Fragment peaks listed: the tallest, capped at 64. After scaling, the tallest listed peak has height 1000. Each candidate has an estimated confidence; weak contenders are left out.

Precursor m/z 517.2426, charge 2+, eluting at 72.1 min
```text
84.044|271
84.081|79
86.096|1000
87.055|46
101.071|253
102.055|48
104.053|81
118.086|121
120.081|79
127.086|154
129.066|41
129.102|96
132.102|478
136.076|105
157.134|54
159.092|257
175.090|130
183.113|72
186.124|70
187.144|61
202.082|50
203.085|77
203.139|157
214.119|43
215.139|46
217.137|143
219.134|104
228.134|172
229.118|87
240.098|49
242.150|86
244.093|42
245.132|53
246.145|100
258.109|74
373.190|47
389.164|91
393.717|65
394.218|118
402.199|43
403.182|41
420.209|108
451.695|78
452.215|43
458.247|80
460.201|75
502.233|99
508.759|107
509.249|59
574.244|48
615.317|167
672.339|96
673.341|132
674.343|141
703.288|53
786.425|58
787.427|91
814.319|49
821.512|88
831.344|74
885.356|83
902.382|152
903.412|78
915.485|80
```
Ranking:
  AMWANEQAL (99%)
Mods: none
Formula: C45H68N12O14S
Theoretical neutral mass: 1032.4699 Da
Precursor error: +0.8 ppm
Share of listed intensity explained: 47%
Backbone bonds with an ion: 7 of 8
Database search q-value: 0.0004
From protein: Cytochrome b-245 light chain (CYBA, P13498)
Residues: 7-15
Measured neutral mass: 1032.471 Da
Labelled peaks:
86.10 imm L/I
132.10 y1
84.04 imm E-18
159.09 imm W
101.07 imm Q
203.14 y2
902.38 b8
175.09 a2
389.16 b3
885.36 b8-17
104.05 imm M
203.09 b2
460.20 b4
831.34 b7
703.29 b6
814.32 b7-17
574.24 b5
102.06 imm E
87.06 imm N
Apparently also in the isolation window: MLQEISNSL, charge 2, m/z 517.76; its peaks: y2 219.13, b2 245.13, b3 373.19, y4 420.21, b4 502.23, b5 615.32

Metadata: Species sampled: Homo sapiens. The peptides under study were measured in the absence of a protease digestion step. Spectra from Orbitrap Fusion, fragmentation method HCD.